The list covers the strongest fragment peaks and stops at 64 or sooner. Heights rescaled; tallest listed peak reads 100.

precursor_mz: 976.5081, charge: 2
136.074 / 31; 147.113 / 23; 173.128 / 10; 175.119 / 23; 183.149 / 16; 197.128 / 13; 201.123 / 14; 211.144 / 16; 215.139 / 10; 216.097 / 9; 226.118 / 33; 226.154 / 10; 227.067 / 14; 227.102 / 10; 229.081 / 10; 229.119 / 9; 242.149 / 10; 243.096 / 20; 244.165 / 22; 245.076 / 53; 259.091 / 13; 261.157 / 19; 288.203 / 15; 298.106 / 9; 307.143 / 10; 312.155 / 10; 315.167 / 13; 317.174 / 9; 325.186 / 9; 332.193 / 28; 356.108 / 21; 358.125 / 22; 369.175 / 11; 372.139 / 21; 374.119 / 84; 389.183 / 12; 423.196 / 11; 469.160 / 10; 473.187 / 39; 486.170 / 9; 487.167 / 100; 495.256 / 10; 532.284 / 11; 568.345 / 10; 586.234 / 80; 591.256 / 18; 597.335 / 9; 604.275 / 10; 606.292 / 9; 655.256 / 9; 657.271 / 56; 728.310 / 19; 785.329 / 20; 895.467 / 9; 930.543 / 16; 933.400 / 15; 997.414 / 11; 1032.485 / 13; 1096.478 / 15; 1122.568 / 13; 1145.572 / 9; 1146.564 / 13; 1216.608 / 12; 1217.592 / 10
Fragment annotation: 147.113 [y1+] | 261.157 [y2+] | 332.193 [y3+] | 495.256 [y4+] | 1122.568 [y10+] | 211.144 [b2+] | 1145.572 [b10+] | 1216.608 [b11+] | 315.167 [y3-NH3+] | 606.292 [y5-NH3+] | 183.149 [a2+] | 136.074 [imm(Y)]
Top hit: LPQYSQLLDSAIQYANK (99%)
Chemical formula: C88H138N22O28; Calculated monoisotopic mass: 1951.0051 Da; Mass error: -1.8 ppm; Share of listed intensity explained: 16%; Bond coverage: 8 of 16; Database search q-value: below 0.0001; Precursor neutral mass: 1951.002 Da

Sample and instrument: Biological source: Schistosoma mansoni. Adult worms perfused from mice at 45 days, fixed in RNAlater, microdissected; sonicated, RapiGest denaturation, reduction/alkylation, trypsin digestion; nano-LC-MS/MS DDA on Q Exactive HF, Orbitrap Fusion (CID/HCD) or Q Exactive (geLC). Conditions of this sample: material: male posterior third (back end); time: adult, 45 days after mouse infection; sex: male. The proteins were cleaved with trypsin.